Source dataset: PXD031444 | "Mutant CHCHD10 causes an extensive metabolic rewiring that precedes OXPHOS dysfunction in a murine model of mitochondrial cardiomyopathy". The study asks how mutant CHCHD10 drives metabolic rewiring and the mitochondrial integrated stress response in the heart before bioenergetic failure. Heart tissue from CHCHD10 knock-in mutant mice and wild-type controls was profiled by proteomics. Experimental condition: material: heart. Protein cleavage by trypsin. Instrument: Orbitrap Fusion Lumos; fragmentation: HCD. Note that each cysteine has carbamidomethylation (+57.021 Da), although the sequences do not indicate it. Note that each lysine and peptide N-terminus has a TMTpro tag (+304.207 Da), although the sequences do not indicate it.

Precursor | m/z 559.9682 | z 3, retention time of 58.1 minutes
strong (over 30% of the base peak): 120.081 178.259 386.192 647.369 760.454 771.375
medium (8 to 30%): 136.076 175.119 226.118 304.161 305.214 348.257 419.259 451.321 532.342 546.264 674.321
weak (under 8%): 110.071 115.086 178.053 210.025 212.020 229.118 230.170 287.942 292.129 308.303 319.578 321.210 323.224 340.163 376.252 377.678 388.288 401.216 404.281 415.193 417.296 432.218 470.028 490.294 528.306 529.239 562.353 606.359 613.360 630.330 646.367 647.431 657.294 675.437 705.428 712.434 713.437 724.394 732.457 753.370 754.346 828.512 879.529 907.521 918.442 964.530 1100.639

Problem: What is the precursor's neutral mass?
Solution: First m/z − 1.00728, then × 3: 1676.883 Da.

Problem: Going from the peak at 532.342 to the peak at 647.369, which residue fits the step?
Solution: Taking the difference yields 115.027, in agreement with aspartate (D), residue mass 115.027.

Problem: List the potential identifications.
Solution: NIDLFPQNQER
Assignment confidence: very high, 99%

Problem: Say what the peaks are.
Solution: 771.375 y6, 647.369 b3, 120.081 imm. F, 760.454 b4, 386.192 y6(2+), 419.259 b1, 546.264 y4, 674.321 y5, 532.342 b2, 175.119 y1, 226.118 int. PQ, 305.214 tag ion, 304.161 y2, 907.521 b5, 879.529 a5, 754.346 y6-NH3, 377.678 y6-NH3(2+), 529.239 y4-NH3, 657.294 y5-NH3, 732.457 a4, 918.442 y7, 432.218 y3, 340.163 int. PQN, 229.118 int. ID, 753.370 y6-H2O, 415.193 y3-NH3

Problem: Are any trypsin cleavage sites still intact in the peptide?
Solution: Count: 0.

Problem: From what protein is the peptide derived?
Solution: Solute carrier family 12 member 7 (Slc12a7, Q9WVL3), residues 830 to 840.

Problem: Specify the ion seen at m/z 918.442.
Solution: Identity of m/z 918.442: y7 - the last 7 residues (FPQNQER), charge 1+.

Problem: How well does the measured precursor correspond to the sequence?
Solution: The theoretical value, m/z 559.9675, yields a relative error of +1.2 ppm.